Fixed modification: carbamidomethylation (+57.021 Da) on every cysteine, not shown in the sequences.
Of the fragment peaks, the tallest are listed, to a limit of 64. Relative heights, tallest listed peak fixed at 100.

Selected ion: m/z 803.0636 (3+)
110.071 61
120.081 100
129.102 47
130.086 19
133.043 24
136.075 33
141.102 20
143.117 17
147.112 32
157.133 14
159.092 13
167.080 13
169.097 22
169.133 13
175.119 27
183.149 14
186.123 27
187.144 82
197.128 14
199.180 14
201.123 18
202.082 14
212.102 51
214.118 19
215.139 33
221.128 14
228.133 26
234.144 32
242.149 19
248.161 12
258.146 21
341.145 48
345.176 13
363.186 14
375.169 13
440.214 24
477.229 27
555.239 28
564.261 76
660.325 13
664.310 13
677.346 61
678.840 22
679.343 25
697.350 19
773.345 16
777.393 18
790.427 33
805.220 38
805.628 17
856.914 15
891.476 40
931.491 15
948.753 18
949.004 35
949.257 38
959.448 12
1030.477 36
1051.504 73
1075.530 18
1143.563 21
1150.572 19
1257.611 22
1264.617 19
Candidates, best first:
* SGLPNEVDFAINVCTLLSNESK, 99%
Modifications: only the fixed ones | Elemental formula: C103H167N27O37S | Calculated monoisotopic mass: 2406.1737 Da | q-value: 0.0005 | Source protein: AT-rich interactive domain-containing protein 2 (ARID2, Q68CP9) | Location: 167-188 | Order taken from the database: S1-L3, P4-V7, D8-F9
Assignments: 120.08 immonium F | 129.10 y1-H2O | 130.09 y1-NH3 | 133.04 immonium C(cam) | 147.11 y1 | 186.12 int NV-CO | 187.14 int TL-CO | 197.13 int TL-H2O | 201.12 int LS | 202.08 int SN | 212.10 int PN | 214.12 int NV | 215.14 int TL | 228.13 int IN | 234.14 y2 | 258.15 b3 | 341.15 int PNE | 345.18 y3-H2O | 363.19 y3 | 375.17 int CTL | 440.21 int PNEV | 477.23 y4 | 555.24 int PNEVD | 564.26 y5 | 660.33 y6-NH3 | 677.35 y6 | 679.34 b7-H2O | 697.35 b7 | 790.43 y7 | 891.48 y8 | 959.45 b9 | 1030.48 b10 | 1051.50 y9 | 1075.53 y19²⁺ | 1143.56 b11 | 1150.57 y10 | 1257.61 b12 | 1264.62 y11

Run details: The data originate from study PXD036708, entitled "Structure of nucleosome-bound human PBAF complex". This one is from Homo sapiens. Recorded for this sample: strain: Expi293F; material: purified recombinant PBAF complex bound to acetylated nucleosome; treatment: DSS cross-linking with ADP-BeF3. Digestion of the proteins employed trypsin. Instrument = Q Exactive; fragmentation = HCD.